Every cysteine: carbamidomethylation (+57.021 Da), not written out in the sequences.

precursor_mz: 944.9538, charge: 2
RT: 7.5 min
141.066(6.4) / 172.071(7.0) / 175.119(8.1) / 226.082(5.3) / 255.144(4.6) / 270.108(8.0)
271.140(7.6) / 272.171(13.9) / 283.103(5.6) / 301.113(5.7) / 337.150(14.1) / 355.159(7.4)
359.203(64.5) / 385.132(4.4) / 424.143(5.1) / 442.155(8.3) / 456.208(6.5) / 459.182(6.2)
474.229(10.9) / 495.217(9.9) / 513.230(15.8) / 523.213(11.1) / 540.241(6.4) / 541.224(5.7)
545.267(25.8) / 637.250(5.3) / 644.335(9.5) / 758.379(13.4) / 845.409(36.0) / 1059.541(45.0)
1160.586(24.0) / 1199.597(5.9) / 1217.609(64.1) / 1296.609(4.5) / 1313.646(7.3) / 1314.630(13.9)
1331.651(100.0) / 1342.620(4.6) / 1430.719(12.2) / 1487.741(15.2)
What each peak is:
  175.12 y1+
  272.17 y2+
  359.20 y3+
  474.23 y4+
  545.27 y5+
  644.34 y6+
  758.38 y7+
  845.41 y8+
  1059.54 y10+
  1160.59 y11+
  1217.61 y12+
  1331.65 y13+
  1430.72 y14+
  1487.74 y15+
  459.18 b5+
  255.14 y2-NH3+
  1199.60 y12-H2O+
  1313.65 y13-H2O+
  1314.63 y13-NH3+
  141.07 b2-H2O+
  270.11 b3-H2O+
  385.13 b4-NH3+
  442.16 b5-NH3+
  540.24 b6-H2O+
  541.22 b6-NH3+
  172.07 internal NG
  271.14 internal NGV
  283.10 internal ENG-H2O
  301.11 internal ENG
Proposed peptide: GTENGVNGTLTSNVADSPR
Conf.: 99%
Also possible: none in contention
Modified residues: none
Calculated monoisotopic mass: 1887.8922 Da
Intensity explained: 86%
Cleavages seen: 14 of 18
Residues the ladder does not order: G1-N4, L10-T11

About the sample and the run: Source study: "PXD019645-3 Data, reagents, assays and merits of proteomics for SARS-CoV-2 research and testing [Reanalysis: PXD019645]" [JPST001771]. Recorded for this sample: material: cells. Proteolysis: trypsin. The data come from Orbitrap Fusion Lumos.